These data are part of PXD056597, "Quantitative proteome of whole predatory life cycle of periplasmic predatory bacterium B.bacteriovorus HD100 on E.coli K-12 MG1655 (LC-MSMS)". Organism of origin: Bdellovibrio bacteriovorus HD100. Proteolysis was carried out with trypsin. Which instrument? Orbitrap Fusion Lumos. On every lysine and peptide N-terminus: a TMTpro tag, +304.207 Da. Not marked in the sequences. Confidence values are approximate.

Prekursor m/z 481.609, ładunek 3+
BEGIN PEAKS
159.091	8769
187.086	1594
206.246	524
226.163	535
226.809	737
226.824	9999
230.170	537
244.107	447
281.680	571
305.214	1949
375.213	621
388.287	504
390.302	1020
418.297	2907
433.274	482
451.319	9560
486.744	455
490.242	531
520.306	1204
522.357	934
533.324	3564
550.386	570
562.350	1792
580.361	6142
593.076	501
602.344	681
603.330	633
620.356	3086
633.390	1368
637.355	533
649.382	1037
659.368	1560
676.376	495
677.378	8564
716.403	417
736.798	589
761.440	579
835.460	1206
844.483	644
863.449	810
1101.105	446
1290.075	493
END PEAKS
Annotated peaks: 451.319 (y1 +K), 226.163 (y1^2+), 580.361 (y2 +E), 418.297 (b1 +I), 533.324 (b2 +D), 620.356 (b3 +S), 677.378 (b4 +G), 863.449 (b5 +W), 562.350 (y2-H2O), 281.680 (y2-H2O^2+), 375.213 (y3-NH3^2+), 602.344 (b3-H2O), 659.368 (b4-H2O), 390.302 (a1), 649.382 (a4), 835.460 (a5), 244.107 (int GW), 159.091 (W immonium), 305.214 (intact tag)
Likeliest peptide: IDSGWEK, 98%
Mods: only the fixed ones
Formula: C53[13C]14H105N11[15N]4O19
Matched intensity: 69%
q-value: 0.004
Protein match: YkuD domain-containing protein (Bd1176, Q6MNR2)
Taxon: Bdellovibrio bacteriovorus
Order not fixed by the main ion series: none